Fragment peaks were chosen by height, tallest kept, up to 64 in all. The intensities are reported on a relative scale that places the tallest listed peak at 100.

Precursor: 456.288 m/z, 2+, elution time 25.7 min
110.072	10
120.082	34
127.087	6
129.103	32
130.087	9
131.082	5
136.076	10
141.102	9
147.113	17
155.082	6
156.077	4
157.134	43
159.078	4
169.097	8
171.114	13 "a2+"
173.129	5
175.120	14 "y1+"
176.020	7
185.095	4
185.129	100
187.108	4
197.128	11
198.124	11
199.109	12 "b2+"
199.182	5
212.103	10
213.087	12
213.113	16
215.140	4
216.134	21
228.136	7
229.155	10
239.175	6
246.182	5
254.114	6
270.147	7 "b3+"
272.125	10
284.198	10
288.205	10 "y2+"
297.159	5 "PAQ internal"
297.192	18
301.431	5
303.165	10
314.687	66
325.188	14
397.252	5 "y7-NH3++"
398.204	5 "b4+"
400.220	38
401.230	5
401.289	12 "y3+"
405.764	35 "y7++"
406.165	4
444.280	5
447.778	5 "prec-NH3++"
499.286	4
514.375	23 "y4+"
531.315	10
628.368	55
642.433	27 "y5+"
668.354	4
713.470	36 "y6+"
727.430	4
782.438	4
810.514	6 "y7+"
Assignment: TPAQIIIR
Confidence: secure
Theoretical neutral mass: 910.5600 Da | Share of listed intensity explained: 23% | Backbone bonds with an ion: 7 of 7 | Protein: Aldo-keto reductase family 1 member A1-B (akr1a1b, Q568L5) | Organism: Danio rerio | Stretches of unproven order: none

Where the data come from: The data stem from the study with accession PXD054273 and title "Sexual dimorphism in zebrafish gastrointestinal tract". Source organism: Danio rerio. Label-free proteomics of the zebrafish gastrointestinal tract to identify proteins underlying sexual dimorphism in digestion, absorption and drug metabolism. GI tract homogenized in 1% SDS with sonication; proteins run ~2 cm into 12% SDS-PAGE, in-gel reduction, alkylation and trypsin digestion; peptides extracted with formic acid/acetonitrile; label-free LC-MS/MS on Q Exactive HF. Conditions of this sample: material: gastrointestinal tract. The protein sample was treated with trypsin for digestion. Fragmentation by HCD; spectra measured on Q Exactive HF.